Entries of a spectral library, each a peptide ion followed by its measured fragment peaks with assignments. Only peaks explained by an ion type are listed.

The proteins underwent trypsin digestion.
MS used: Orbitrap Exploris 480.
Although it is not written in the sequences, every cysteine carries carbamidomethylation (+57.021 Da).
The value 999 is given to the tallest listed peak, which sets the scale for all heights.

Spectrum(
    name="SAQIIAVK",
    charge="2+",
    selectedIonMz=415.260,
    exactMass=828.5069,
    mz_array=[129.102, 130.086, 131.081, 143.118, 147.113, 159.076, 171.113, 185.128, 199.181, 200.103, 214.155, 227.176, 242.150, 246.182, 269.124, 284.197, 287.135, 298.213, 313.186, 317.218, 355.235, 397.280, 400.218, 426.271, 430.302, 543.386, 654.418, 671.445, 742.481],
    intensity_array=[203, 132, 999, 42, 327, 395, 25, 61, 32, 78, 107, 77, 101, 214, 21, 26, 147, 170, 35, 401, 63, 36, 40, 141, 413, 551, 458, 566, 82],
    annotation=["y1-H2O", "y1-NH3", "a2", "internal AV-CO", "y1", "b2", "internal AV", "internal IA", "internal II-CO", "internal AQ", "internal QI-CO", "internal II", "internal QI", "y2", "b3-H2O", "internal IAV", "b3", "internal IIA", "internal AQI", "y3", "internal QII", "internal IIAV", "b4", "internal AQII", "y4", "y5", "y6-NH3", "y6", "y7"]
)
Reliability: 0.99

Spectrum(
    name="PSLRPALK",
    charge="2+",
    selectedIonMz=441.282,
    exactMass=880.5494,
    mz_array=[129.102, 130.086, 147.113, 157.097, 169.097, 185.092, 260.197, 282.182, 357.224, 426.282, 428.286, 432.277, 437.250, 454.276, 567.355, 584.387, 594.372, 605.343, 622.367, 680.446, 697.471, 707.456, 735.451, 766.493, 767.483, 784.503, 881.557],
    intensity_array=[153, 169, 184, 71, 14, 52, 34, 12, 24, 14, 67, 23, 27, 85, 11, 48, 130, 17, 387, 28, 232, 517, 455, 78, 117, 999, 832],
    annotation=["y1-H2O", "y1-NH3", "y1", "a2", "internal PA", "b2", "y2", "internal PAL", "internal SLR", "a4", "y4", "precursor-H2O++", "b4-NH3", "b4", "y5-NH3", "y5", "a6", "b6-NH3", "b6", "y6-NH3", "y6", "a7", "b7", "y7-H2O", "y7-NH3", "y7", "precursor"]
)
Reliability: 0.99

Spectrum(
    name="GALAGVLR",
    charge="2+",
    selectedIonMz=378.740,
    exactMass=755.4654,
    mz_array=[129.066, 175.119, 228.134, 242.150, 271.177, 285.192, 288.203, 313.187, 341.217, 387.270, 427.267, 444.293, 498.302, 515.330, 628.413],
    intensity_array=[56, 104, 24, 141, 57, 11, 31, 22, 13, 31, 17, 674, 18, 999, 253],
    annotation=["b2", "y1", "internal AGV", "b3", "y2-NH3", "a4", "y2", "b4", "internal LAGV", "y3", "y4-NH3", "y4", "y5-NH3", "y5", "y6"]
)
Reliability: 0.99

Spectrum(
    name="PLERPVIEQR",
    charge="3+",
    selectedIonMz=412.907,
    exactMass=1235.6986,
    mz_array=[175.119, 183.149, 286.151, 303.178, 399.235, 432.220, 545.304, 644.372, 664.412, 692.407, 724.398, 741.424, 880.498, 897.525, 1008.557, 1026.568, 1122.635, 1139.651, 1236.703],
    intensity_array=[38, 64, 22, 91, 27, 30, 35, 12, 23, 30, 37, 171, 36, 87, 36, 335, 18, 999, 70],
    annotation=["y1", "a2", "y2-NH3", "y2", "internal LER", "y3", "y4", "y5", "a6", "b6", "y6-NH3", "y6", "y7-NH3", "y7", "y8-H2O", "y8", "y9-NH3", "y9", "precursor"]
)
Reliability: 0.99

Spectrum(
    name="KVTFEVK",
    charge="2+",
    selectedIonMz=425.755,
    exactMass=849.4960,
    mz_array=[120.081, 129.102, 130.086, 147.113, 210.160, 211.144, 228.171, 246.181, 357.213, 375.223, 378.166, 477.234, 522.292, 577.334, 588.301, 605.331, 623.339, 704.396, 722.408, 850.502],
    intensity_array=[108, 999, 155, 270, 32, 66, 52, 282, 61, 60, 252, 169, 79, 29, 58, 102, 559, 66, 469, 114],
    annotation=["imm. F", "y1-H2O", "y1-NH3", "y1", "b2-H2O", "b2-NH3", "b2", "y2", "y3-H2O", "y3", "internal TFE", "internal VTFE", "y4", "a5", "b5-NH3", "b5", "y5", "b6", "y6", "precursor"]
)
Reliability: 0.99